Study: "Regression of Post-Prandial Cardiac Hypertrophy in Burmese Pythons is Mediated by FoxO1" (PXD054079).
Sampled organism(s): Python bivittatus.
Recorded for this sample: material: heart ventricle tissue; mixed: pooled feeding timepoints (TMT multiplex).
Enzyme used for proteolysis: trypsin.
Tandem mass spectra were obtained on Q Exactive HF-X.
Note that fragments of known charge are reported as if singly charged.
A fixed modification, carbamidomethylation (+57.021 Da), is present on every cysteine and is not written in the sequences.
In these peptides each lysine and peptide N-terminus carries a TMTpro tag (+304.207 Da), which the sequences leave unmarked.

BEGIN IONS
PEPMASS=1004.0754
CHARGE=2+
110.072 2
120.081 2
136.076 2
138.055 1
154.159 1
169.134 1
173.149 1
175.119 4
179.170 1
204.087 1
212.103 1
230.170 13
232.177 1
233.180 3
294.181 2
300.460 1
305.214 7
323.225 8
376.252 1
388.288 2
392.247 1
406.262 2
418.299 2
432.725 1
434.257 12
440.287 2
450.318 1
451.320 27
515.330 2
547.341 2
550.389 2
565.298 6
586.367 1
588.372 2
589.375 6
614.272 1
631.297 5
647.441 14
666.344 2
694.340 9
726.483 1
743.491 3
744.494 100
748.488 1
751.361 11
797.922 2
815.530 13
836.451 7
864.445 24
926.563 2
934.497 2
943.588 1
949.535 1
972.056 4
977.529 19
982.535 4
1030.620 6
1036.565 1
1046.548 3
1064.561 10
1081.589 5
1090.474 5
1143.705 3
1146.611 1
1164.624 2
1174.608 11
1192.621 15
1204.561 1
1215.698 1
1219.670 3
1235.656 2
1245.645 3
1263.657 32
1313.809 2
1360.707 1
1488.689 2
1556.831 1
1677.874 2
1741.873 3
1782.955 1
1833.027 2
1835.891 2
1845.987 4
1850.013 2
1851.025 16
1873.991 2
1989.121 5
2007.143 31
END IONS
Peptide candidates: {"EMEGLLSQAPPVK": "99%"}
PTMs: only the fixed ones; Formula: C77[13C]14H153N17[15N]4O26S; Mass error: -0.2 ppm; Cleavages seen: 12 of 12; Organism: Python bivittatus; Order taken from the database: none
What each peak is: 294.18 internal PPV; 305.21 cleaved tag; 406.26 a1; 434.26 b1; 451.32 y1; 550.39 y2; 565.30 b2; 647.44 y3; 666.34 a3; 694.34 b3; 726.48 y4-H2O; 744.49 y4; 751.36 b4; 815.53 y5; 836.45 a5; 864.45 b5; 926.56 y6-NH3; 943.59 y6; 949.54 a6; 977.53 b6; 1030.62 y7; 1036.57 a7; 1046.55 b7-H2O; 1064.56 b7; 1143.71 y8; 1164.62 a8; 1174.61 b8-H2O; 1192.62 b8; 1235.66 a9; 1245.65 b9-H2O; 1263.66 b9; 1313.81 y10; 1360.71 b10; 1556.83 b12; 2007.14 precursor